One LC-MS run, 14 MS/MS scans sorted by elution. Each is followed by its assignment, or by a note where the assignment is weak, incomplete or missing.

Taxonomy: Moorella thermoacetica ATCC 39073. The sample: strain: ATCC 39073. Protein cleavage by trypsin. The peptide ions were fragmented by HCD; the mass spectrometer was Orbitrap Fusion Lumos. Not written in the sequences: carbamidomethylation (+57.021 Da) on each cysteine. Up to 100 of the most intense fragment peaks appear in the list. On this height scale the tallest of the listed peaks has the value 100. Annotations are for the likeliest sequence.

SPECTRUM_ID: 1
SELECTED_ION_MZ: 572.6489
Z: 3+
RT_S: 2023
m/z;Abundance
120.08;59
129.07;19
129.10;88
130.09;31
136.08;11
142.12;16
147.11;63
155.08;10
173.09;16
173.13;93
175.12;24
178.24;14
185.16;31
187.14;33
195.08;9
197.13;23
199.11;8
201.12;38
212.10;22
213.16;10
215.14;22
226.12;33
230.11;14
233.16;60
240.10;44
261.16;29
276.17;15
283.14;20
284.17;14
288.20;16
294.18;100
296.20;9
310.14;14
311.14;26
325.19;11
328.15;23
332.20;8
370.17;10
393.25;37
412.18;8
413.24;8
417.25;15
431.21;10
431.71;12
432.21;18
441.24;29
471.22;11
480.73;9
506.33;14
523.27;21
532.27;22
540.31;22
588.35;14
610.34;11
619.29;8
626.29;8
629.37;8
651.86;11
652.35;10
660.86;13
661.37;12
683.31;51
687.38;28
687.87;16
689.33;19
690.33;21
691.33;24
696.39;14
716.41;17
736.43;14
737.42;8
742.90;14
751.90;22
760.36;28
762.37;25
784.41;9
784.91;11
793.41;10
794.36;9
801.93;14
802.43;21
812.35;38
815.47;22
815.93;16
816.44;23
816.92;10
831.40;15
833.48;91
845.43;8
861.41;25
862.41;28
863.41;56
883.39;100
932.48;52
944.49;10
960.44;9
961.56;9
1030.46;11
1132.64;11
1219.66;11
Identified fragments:
147.11 y1+
294.18 y2+
393.25 y3+
197.13 y3++
506.33 y4+
736.43 y6+
833.48 y7+
417.25 y7++
961.56 y8+
1132.64 y10+
1219.66 y11+
610.34 y11++
651.86 y12++
687.38 y13++
801.93 y15++
215.14 b2+
129.10 y1-H2O+
130.09 y1-NH3+
276.17 y2-H2O+
815.47 y7-H2O+
816.44 y7-NH3+
742.90 y14-NH3++
793.41 y15-NH3++
325.19 b3-H2O+
532.27 b11-H2O++
187.14 a2+
283.14 int QAT[-18.0106]
310.14 int PTE-H2O
328.15 int PTE
370.17 int QAT[-18.0106]S
441.24 int PTEI
120.08 F immonium
802.43 y15++ M+1
Match: ITQAT[-18.0106]SGNKPTEIVFK
Confidence: 50%
Alternatives: IT[-18.0106]QATSGNKPTEIVFK (35%)
The doubt is over which residue is modified.

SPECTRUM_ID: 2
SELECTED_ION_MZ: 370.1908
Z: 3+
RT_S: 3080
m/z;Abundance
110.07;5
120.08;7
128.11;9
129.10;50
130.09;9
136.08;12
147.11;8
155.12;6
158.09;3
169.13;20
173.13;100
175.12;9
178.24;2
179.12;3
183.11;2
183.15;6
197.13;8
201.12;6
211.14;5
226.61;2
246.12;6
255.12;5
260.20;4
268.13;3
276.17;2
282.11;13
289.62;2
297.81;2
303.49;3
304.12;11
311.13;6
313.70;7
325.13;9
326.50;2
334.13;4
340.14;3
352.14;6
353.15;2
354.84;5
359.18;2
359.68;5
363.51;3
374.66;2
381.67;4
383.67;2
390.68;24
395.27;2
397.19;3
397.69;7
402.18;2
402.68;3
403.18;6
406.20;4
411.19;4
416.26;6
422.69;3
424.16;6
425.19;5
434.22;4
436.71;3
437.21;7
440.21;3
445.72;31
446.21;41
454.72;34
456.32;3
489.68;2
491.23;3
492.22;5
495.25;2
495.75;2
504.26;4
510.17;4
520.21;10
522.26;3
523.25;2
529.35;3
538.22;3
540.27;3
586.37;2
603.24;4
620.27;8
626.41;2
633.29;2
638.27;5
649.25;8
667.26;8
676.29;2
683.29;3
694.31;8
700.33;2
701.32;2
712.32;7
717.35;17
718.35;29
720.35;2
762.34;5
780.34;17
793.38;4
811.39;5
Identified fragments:
147.11 y1+
260.20 y2+
712.32 y6+
811.39 y7+
406.20 y7++
454.72 y8++
303.49 y8+++
504.26 y9++
201.12 b2+
129.10 y1-H2O+
130.09 y1-NH3+
638.27 y5-NH3+
694.31 y6-H2O+
793.38 y7-H2O+
397.19 y7-H2O++
397.69 y7-NH3++
445.72 y8-H2O++
446.21 y8-NH3++
495.25 y9-H2O++
183.11 b2-H2O+
173.13 a2+
520.21 int PVGD[+37.9469]L
649.25 int PVGD[+37.9469]LE
495.75 y9-H2O++ M+1
Match: TVPVGDLELK plus a calcium ion in place of two protons (+37.947 Da), site not determined
Confidence: 90%

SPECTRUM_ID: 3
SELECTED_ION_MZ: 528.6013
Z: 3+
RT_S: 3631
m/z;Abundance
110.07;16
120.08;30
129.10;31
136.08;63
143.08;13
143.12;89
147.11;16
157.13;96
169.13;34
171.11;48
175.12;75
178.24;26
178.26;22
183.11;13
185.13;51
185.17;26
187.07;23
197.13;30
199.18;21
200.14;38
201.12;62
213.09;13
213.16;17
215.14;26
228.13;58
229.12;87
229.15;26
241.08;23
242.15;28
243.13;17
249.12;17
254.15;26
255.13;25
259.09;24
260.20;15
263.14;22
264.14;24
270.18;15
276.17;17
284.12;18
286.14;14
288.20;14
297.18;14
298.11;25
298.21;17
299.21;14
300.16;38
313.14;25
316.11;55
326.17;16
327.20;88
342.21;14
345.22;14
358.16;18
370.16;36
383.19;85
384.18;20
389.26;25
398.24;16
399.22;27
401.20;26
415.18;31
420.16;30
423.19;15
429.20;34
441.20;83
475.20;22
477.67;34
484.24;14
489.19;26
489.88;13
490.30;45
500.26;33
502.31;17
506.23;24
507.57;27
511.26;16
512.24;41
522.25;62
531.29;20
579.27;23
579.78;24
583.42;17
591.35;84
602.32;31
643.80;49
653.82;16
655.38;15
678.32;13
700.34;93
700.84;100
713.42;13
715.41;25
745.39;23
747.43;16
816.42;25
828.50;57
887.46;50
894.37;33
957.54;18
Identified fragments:
175.12 y1+
276.17 y2+
389.26 y3+
490.30 y4+
591.35 y5+
747.43 y7+
579.27 y11++
643.80 y12++
700.34 y13++
185.13 b2+
298.21 b3+
894.37 b9+
484.24 y9-H2O++
157.13 a2+
579.78 y11++ M+1
700.84 y13++ M+1
Match: ALLEGDSEGVTTLTR with a sodium ion in place of a proton (+21.982 Da); the site is not settled
Confidence: 90%

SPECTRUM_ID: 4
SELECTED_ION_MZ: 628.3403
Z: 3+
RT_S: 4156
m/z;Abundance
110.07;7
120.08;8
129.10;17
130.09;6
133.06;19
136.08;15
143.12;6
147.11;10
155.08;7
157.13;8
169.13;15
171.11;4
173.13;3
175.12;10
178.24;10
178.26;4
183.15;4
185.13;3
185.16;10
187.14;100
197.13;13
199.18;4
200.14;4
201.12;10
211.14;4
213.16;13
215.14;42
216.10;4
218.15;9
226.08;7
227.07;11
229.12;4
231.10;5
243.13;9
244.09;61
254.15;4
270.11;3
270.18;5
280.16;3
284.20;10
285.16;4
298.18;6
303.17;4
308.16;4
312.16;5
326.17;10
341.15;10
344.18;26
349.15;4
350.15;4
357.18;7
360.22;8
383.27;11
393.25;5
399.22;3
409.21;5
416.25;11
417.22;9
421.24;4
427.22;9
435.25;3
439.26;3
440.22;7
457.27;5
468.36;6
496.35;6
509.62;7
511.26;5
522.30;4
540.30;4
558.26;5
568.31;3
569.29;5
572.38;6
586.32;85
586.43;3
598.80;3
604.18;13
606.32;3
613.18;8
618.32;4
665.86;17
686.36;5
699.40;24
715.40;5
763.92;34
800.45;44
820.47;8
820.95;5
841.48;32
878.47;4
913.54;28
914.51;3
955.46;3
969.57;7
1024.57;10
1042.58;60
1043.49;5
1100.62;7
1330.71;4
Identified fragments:
147.11 y1+
218.15 y2+
572.38 y6+
841.48 y9+
421.24 y9++
969.57 y10+
1100.62 y11+
1330.71 y13+
665.86 y13++
715.40 y14++
763.92 y15++
509.62 y15+++
244.09 b2+
357.18 b3+
598.80 b11++
129.10 y1-H2O+
130.09 y1-NH3+
200.14 y2-H2O+
201.12 y2-NH3+
226.08 b2-H2O+
227.07 b2-NH3+
216.10 a2+
270.11 int PGD
280.16 int PVT-H2O
298.18 int PVT
427.22 int PVTE
440.22 int PGDIG
558.26 int PVTEM
686.36 int PVTEMK
Match: N[+0.9840]QLPVTEMKPGDIGAIAK
Confidence: 80%
Alternatives: NQ[+0.9840]LPVTEMKPGDIGAIAK (15%)
The doubt is over which residue is modified.

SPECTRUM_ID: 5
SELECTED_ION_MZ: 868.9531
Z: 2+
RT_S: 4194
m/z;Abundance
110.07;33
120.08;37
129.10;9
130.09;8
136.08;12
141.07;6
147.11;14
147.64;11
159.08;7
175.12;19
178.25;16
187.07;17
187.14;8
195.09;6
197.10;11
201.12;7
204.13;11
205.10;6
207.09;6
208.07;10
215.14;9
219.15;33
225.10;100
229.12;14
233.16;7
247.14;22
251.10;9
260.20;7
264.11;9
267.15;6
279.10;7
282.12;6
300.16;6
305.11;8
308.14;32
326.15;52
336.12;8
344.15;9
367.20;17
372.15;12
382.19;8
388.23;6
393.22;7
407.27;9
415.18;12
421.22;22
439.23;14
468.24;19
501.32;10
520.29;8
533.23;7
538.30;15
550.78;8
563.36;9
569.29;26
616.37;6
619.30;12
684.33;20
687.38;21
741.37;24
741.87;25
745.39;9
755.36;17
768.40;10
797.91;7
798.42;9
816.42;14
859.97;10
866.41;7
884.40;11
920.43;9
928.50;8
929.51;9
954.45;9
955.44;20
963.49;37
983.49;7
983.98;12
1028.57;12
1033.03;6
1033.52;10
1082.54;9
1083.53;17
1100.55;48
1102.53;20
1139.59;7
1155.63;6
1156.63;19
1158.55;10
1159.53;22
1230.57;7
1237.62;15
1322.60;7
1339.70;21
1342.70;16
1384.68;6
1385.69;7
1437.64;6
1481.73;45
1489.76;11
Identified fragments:
147.11 y1+
260.20 y2+
407.27 y3+
563.36 y5+
1028.57 y9+
1156.63 y11+
1342.70 y13+
1489.76 y14+
745.39 y14++
247.14 b2+
1230.57 b12+
129.10 y1-H2O+
130.09 y1-NH3+
798.42 y7-NH3+
1139.59 y11-NH3+
619.30 b6-H2O+
219.15 a2+
110.07 H immonium
120.08 F immonium
Match: VFFGEGAVNN[+0.9840]HGVFLK as its M+1 isotope
Confidence: 40%
Alternatives: VFFGEGAVN[+0.9840]NHGVFLK as its M+1 isotope (30%); VFFGEGAVNNHGVFLK as its M+2 isotope (10%)
The extra dalton could be deamidation or an isotope peak.

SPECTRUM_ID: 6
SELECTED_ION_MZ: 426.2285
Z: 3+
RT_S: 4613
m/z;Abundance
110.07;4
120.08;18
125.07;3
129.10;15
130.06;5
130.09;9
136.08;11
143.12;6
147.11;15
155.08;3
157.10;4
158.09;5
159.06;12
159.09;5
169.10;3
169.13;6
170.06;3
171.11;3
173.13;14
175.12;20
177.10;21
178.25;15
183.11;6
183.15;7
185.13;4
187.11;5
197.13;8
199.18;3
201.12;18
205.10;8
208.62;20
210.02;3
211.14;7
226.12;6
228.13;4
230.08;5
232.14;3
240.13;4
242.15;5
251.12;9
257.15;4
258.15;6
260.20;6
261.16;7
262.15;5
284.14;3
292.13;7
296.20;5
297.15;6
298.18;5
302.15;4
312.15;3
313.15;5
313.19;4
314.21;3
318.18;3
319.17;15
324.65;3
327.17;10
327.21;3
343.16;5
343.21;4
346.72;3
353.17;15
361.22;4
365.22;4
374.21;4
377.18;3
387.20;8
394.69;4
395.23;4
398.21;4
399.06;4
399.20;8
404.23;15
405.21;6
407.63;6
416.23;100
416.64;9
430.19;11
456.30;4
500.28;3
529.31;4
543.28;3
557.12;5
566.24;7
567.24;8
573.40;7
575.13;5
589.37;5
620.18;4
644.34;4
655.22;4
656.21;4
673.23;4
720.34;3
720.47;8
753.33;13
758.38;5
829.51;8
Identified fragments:
175.12 y1+
232.14 y2+
319.17 y3+
416.23 y4+
208.62 y4++
529.31 y5+
644.34 y6+
758.38 y7+
205.10 b2+
318.18 b3+
405.21 b4+
158.09 y1-NH3+
302.15 y3-NH3+
398.21 y4-H2O+
399.20 y4-NH3+
387.20 b4-H2O+
500.28 b5-H2O+
177.10 a2+
296.20 int ISL-H2O
298.18 int IPS
314.21 int ISL
343.16 int LND
430.19 int SLND
120.08 F immonium
Match: GFISLNDIPSGR as its M+1 isotope
Confidence: 99%

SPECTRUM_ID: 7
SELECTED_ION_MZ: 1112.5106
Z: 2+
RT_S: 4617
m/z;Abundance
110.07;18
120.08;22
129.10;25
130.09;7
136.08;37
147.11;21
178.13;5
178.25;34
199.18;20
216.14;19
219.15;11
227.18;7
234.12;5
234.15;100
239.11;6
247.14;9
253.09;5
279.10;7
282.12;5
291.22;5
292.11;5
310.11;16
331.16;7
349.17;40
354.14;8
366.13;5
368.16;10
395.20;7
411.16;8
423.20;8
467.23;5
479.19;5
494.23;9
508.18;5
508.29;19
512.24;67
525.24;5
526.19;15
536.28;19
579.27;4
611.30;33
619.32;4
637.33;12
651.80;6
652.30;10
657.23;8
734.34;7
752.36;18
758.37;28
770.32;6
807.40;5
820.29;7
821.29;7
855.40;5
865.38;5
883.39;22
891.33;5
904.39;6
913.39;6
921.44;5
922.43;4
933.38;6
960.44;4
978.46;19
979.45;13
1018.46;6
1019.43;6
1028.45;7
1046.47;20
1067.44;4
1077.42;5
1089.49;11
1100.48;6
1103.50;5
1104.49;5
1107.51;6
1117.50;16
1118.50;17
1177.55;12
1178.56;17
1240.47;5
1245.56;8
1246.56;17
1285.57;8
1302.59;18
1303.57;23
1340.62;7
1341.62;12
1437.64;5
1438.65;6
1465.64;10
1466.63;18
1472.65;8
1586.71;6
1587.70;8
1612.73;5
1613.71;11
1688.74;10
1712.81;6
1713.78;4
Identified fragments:
147.11 y1+
234.15 y2+
349.17 y3+
512.24 y4+
611.30 y5+
758.37 y6+
921.44 y7+
978.46 y8+
1177.55 y10+
1340.62 y11+
227.18 b2+
536.28 b5+
637.33 b6+
752.36 b7+
883.39 b8+
1046.47 b9+
1117.50 b10+
1245.56 b11+
1302.59 b12+
1465.64 b13+
1612.73 b14+
129.10 y1-H2O+
130.09 y1-NH3+
216.14 y2-H2O+
331.16 y3-H2O+
494.23 y4-H2O+
960.44 y8-H2O+
1089.49 y9-NH3+
619.32 b6-H2O+
734.34 b7-H2O+
865.38 b8-H2O+
1028.45 b9-H2O+
199.18 a2+
508.29 a5+
1103.50 prec-NH3++
219.15 int FV-CO
239.11 int HT
247.14 int FV
253.09 int DH
279.10 int YD
310.11 int GDH
354.14 int DHT
366.13 int YDS
368.16 int GYF
411.16 int GDHT
423.20 int IGDH
467.23 int GYFV
525.24 int FVYD
110.07 H immonium
120.08 F immonium
136.08 Y immonium
1118.50 b10+ M+1
1178.56 y10+ M+1
1246.56 b11+ M+1
1341.62 y11+ M+1
1466.63 b13+ M+1
Match: IIGDHTDMYAQGYFVYDSK as its M+1 isotope
Confidence: 98%

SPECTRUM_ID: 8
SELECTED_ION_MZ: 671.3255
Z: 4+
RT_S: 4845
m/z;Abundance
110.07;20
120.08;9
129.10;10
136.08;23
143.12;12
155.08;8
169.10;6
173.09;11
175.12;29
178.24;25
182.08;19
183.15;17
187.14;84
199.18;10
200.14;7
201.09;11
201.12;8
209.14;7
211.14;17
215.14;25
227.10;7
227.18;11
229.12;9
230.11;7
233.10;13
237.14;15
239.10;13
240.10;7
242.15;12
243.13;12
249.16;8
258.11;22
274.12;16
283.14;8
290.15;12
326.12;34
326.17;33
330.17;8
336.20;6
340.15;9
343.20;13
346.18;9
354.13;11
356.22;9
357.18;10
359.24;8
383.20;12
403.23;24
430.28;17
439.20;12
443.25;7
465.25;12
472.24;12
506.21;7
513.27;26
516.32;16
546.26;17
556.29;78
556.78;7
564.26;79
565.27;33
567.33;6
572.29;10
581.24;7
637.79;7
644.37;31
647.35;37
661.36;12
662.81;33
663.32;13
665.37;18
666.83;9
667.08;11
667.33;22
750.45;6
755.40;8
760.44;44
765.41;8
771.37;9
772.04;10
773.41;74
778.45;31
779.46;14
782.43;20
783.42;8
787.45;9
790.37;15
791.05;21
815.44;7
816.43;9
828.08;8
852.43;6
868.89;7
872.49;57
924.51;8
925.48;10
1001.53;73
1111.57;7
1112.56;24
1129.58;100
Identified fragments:
175.12 y1+
359.24 y3+
430.28 y4+
567.33 y5+
782.43 y8+
771.37 y20+++
790.37 y21+++
828.08 y22+++
201.09 b2+
765.41 y8-NH3+
173.09 a2+
666.83 prec-H2O++++
667.08 prec-NH3++++
110.07 H immonium
136.08 Y immonium
667.33 prec-NH3++++ M+1
Match: EALGPEYTYVLQEQQLGTGHALAR with a calcium ion in place of two protons (+37.947 Da) (unlocalised)
Confidence: 40%

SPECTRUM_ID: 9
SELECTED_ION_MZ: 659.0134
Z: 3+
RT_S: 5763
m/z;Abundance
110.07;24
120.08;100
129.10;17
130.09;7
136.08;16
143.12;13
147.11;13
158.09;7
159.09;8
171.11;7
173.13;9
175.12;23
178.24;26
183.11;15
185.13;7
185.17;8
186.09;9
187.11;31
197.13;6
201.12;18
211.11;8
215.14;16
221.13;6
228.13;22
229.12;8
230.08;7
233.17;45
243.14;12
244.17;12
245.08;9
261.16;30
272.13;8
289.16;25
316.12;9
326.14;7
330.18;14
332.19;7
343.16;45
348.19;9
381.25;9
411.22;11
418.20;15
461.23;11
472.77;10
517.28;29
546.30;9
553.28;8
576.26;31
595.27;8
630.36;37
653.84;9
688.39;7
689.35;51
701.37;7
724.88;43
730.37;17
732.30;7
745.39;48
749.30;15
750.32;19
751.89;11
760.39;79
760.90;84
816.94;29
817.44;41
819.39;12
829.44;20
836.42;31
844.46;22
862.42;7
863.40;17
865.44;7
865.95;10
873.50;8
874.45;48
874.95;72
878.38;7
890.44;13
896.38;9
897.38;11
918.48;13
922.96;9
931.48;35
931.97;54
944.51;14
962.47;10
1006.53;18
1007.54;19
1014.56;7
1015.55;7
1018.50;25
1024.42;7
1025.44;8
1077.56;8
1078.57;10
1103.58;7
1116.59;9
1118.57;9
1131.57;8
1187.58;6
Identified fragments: no assignments
Match: no confident match

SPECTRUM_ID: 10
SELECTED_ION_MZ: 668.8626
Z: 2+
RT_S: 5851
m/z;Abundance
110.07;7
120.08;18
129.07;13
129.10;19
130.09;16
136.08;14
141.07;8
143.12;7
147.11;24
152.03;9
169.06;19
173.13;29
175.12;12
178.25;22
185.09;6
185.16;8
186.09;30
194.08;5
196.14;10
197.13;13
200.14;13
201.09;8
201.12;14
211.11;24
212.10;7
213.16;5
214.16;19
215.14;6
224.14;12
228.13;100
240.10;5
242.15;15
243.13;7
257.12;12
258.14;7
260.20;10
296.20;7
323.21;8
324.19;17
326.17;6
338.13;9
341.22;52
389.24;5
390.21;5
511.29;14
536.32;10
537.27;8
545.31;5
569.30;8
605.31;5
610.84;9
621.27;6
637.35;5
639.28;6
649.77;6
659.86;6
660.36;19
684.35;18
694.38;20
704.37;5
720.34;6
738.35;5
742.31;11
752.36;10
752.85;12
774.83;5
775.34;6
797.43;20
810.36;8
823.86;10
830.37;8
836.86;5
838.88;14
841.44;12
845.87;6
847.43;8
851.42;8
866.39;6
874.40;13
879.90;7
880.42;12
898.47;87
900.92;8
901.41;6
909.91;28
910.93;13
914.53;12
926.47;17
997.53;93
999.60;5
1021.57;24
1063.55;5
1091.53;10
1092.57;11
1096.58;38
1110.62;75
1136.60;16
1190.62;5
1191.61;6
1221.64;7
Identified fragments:
147.11 y1+
1021.57 y9+
511.29 y9++
1136.60 y10+
201.12 b2+
1091.53 b10+
1190.62 b11+
129.10 y1-H2O+
130.09 y1-NH3+
173.13 a2+
1063.55 a10+
659.86 prec-H2O++
Match: TVDPAVLEMLVK and a sodium ion in place of a proton (+21.982 Da), position not fixed by the fragments
Confidence: 40%

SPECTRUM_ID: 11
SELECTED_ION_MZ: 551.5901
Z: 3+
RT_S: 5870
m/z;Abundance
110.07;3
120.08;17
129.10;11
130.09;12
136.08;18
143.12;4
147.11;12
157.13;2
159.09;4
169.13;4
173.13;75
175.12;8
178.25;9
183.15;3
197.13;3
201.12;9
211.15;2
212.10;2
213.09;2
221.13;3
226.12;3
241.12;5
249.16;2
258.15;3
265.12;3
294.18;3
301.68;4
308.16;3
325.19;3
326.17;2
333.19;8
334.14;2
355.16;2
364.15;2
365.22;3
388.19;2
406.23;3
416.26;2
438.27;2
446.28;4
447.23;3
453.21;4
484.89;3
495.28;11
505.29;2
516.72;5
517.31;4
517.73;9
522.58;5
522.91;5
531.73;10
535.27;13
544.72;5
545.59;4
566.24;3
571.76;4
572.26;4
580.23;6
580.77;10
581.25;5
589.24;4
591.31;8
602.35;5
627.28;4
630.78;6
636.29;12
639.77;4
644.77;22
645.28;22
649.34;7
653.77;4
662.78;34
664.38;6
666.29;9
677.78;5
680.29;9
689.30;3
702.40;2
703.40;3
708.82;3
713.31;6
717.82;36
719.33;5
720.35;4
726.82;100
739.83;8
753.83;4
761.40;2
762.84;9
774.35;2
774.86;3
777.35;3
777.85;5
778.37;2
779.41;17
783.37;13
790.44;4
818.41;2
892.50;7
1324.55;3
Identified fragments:
147.11 y1+
294.18 y2+
365.22 y3+
591.31 y5+
580.77 y10++
726.82 y12++
484.89 y12+++
783.37 y13++
522.58 y13+++
201.12 b2+
129.10 y1-H2O+
130.09 y1-NH3+
571.76 y10-H2O++
572.26 y10-NH3++
636.29 y11-H2O++
717.82 y12-H2O++
774.35 y13-H2O++
774.86 y13-NH3++
173.13 a2+
364.15 int YEA
120.08 F immonium
136.08 Y immonium
522.91 y13+++ M+1
Match: SLYEAFIAEPEAFK, carrying a calcium ion in place of two protons (+37.947 Da) at an undetermined site
Confidence: 90%

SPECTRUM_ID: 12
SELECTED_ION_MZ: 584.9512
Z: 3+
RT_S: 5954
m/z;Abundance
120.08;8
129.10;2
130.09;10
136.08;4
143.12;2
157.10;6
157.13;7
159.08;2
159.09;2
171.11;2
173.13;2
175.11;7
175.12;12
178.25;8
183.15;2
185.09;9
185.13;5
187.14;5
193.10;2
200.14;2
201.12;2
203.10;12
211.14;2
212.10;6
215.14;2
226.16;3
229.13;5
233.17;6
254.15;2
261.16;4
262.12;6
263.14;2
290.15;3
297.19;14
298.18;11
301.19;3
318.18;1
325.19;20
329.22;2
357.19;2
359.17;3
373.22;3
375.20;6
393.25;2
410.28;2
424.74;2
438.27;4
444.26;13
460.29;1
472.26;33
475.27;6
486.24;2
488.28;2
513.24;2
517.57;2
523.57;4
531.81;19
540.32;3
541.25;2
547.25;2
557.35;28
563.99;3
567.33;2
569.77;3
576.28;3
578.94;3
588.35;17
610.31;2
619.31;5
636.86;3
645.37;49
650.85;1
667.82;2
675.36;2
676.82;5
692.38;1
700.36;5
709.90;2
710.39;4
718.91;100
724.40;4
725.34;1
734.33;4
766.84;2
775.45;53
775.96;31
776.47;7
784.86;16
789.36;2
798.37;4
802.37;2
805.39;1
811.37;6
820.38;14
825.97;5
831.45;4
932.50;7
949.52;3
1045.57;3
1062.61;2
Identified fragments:
175.12 y1+
290.15 y2+
569.77 y10++
619.31 y11++
676.82 y12++
734.33 y13++
784.86 y14++
523.57 y14+++
820.38 y15++
547.25 y15+++
185.13 b2+
789.36 b8+
610.31 y11-H2O++
667.82 y12-H2O++
725.34 y13-H2O++
811.37 y15-H2O++
157.13 a2+
578.94 prec-H2O+++
Match: LATDDVSSLLPALEDR and a calcium ion in place of two protons (+37.947 Da), position not fixed by the fragments
Confidence: 40%

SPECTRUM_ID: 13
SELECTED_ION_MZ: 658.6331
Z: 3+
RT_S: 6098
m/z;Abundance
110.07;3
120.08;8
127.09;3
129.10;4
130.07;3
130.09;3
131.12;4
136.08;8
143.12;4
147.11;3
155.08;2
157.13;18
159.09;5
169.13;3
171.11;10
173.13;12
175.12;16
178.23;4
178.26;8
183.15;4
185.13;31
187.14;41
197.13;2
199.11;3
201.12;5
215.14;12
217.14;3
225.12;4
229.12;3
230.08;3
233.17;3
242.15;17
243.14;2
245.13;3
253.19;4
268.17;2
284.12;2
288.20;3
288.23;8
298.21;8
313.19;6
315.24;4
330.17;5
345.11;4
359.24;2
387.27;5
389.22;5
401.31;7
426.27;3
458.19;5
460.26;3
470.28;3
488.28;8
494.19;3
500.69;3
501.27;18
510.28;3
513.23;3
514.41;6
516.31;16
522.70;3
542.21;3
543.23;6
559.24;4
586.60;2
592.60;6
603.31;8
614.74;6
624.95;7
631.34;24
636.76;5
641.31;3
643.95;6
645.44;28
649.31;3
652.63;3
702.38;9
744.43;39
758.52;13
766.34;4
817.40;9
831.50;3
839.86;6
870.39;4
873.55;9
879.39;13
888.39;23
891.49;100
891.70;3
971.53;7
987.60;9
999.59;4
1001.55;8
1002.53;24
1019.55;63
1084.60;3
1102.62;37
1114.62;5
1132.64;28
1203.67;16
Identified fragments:
175.12 y1+
288.20 y2+
359.24 y3+
488.28 y4+
603.31 y5+
702.38 y6+
817.40 y7+
766.34 y13++
839.86 y14++
888.39 y15++
592.60 y15+++
199.11 b2+
470.28 y4-H2O+
879.39 y15-H2O++
171.11 a2+
268.17 a3+
652.63 prec-H2O+++
120.08 F immonium
136.08 Y immonium
Match: TPPFYIDDGIDVDEALR with a calcium ion in place of two protons (+37.947 Da); the site is not settled
Confidence: 40%

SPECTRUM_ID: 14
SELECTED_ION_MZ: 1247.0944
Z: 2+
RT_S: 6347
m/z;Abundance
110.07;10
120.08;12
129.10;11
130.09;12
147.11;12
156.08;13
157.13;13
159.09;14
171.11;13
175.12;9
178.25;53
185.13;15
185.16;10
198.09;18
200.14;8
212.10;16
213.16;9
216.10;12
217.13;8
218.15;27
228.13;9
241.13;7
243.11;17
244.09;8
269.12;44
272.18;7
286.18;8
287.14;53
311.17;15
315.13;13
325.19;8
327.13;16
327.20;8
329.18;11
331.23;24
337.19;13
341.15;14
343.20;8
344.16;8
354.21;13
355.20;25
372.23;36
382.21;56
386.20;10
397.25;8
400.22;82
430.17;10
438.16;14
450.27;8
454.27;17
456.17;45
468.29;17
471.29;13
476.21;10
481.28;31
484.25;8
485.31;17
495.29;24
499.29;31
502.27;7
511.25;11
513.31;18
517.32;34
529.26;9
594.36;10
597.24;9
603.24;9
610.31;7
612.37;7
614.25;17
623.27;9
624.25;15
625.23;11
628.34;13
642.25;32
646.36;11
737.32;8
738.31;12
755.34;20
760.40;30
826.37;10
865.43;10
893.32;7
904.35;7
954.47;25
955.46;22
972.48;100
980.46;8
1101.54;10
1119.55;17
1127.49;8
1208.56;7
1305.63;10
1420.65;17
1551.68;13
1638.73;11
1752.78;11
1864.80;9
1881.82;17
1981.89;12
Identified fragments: no assignments
Match: no peptide assigned